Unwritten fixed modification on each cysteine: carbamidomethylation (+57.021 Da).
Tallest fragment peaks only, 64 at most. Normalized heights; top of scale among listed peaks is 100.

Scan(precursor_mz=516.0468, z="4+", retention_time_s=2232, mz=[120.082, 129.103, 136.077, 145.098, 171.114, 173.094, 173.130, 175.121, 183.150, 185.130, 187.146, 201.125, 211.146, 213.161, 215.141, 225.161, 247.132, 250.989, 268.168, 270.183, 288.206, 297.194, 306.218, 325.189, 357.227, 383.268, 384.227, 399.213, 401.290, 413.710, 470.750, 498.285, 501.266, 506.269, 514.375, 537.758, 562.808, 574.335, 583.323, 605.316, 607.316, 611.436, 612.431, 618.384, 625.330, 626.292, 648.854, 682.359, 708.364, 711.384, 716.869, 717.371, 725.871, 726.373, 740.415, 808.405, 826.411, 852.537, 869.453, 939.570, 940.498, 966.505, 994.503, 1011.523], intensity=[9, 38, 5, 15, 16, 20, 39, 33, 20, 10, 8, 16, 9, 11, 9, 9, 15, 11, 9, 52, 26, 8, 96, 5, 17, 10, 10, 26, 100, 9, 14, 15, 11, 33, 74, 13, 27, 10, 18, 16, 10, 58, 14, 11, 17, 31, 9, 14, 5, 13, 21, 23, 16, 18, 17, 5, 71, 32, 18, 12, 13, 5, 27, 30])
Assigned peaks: 173.13 a_2, 175.12 y_1, 183.15 internal PL-CO, 201.13 b_2, 211.15 internal PL, 288.21 y_2, 297.19 internal PAK, 306.22 y_5++, 357.23 b_3, 384.23 internal PAKS, 401.29 y_3, 413.71 b_7++, 514.38 y_4, 583.32 b_5, 605.32 b_11++, 618.38 y_12++, 682.36 b_13++, 711.38 b_6, 716.87 b_14-H2O++, 717.37 b_14-H2O++ iso1, 725.87 b_14++, 726.37 b_14++ iso1, 808.41 b_7-H2O, 826.41 b_7, 852.54 y_8, 939.57 y_9, 966.51 a_9, 994.50 b_9
Top candidate: TVRPEQDPAKSPGSPLLLR
Posterior probability: 99%
Modifications: none; Calculated mass: 2060.1378 Da; Mass error: +9.8 ppm; Matched intensity: 55%; Bonds covered: 14 of 18; Protein's organism: Homo sapiens

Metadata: The sample is from Homo sapiens. MS/MS fragmentation: HCD.